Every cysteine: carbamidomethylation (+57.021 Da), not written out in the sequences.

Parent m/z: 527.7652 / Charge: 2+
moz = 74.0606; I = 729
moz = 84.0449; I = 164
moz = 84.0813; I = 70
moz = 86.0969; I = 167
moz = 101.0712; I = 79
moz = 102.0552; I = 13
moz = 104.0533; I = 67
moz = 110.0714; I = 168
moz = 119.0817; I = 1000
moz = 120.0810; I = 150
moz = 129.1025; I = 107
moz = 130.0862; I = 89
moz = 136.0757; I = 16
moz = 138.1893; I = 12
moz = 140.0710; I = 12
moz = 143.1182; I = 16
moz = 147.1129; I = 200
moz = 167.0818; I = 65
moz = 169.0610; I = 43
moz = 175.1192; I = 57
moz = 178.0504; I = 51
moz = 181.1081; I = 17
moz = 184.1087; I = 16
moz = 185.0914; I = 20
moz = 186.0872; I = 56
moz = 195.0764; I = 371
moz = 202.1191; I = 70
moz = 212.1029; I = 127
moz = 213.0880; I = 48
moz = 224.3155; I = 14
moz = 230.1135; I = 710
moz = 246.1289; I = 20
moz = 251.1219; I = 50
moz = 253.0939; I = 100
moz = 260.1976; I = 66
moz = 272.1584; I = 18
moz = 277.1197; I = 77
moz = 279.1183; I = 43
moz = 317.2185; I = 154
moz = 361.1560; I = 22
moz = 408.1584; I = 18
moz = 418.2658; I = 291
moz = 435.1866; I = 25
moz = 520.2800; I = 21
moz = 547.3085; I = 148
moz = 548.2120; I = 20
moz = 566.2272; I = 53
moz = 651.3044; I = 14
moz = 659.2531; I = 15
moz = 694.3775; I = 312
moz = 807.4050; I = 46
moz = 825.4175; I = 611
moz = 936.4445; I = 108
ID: TQMFETGIK (near certain)
Formula: C46H75N11O15S; Calculated mass: 1053.5165 Da; Precursor mass error: -0.6 ppm; Matched intensity: 69%; Bond coverage: 7 of 8; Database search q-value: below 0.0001; Precursor neutral mass: 1053.516 Da; Stretches of unproven order: T1-Q2
Interpreted peaks:
74.06,a1+
230.11,b2+
825.42,y7+
694.38,y6+
418.27,y4+
147.11,y1+
86.10,Imm-L/I
84.04,Imm-E-H2O
317.22,y3+
120.08,Imm-F
547.31,y5+
212.10,b2-H2O+
936.44,y8-NH3+
129.10,y1-H2O+
130.09,y1-NH3+
101.07,Imm-Q
277.12,int FE
84.08,Imm-K-NH3
202.12,a2+
104.05,Imm-M
260.20,y2+
251.12,int MF-CO
213.09,b2-NH3+
807.41,y7-H2O+
279.12,int MF
435.19,int FETG
361.16,b3+
272.16,int TGI
408.16,int MFE
102.06,Imm-E

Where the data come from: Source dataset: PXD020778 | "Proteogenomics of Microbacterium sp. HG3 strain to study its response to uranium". The specimen is from Microbacterium sp. Experimental condition: strain: HG3. Cleaved with trypsin. MS/MS acquired on Q Exactive HF.